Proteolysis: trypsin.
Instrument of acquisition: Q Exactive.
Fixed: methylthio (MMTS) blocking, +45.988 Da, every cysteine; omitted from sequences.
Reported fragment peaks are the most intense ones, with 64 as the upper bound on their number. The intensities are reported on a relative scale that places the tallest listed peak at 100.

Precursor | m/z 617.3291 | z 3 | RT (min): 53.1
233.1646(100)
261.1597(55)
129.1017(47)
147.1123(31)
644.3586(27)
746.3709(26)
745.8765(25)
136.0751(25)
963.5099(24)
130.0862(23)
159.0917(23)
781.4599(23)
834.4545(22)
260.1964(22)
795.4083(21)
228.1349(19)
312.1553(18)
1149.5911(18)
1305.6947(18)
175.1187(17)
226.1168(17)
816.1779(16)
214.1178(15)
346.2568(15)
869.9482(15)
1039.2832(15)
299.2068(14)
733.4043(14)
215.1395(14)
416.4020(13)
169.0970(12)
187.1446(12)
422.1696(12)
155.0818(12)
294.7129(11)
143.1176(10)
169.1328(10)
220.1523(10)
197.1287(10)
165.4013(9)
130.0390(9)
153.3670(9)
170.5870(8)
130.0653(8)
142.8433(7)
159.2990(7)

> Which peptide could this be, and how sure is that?
LFVGGLNWETTDKELK
Certainty: very strong, 99%

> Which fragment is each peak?
| m/z | ion |
|---|---|
| 147.1123 | y1 |
| 260.1964 | y2 |
| 733.4043 | y6 |
| 834.4545 | y7 |
| 745.8765 | y13(2+) |
| 795.4083 | y14(2+) |
| 261.1597 | b2 |
| 129.1017 | y1-H2O |
| 130.0862 | y1-NH3 |
| 233.1646 | a2 |
| 214.1178 | int(VGG) |
| 228.1349 | int(LN) |
| 159.0917 | imm(W) |

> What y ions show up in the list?
y1, y2, y6, y7, y13 and y14.

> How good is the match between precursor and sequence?
The m/z should be 617.3280 in theory, so the error is +1.8 ppm.

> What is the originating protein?
RNA-binding protein squid isoform X1 (LOC103507559, A0A1S3CY67), residues 33 to 48.

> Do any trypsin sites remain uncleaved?
missed=1; after K13.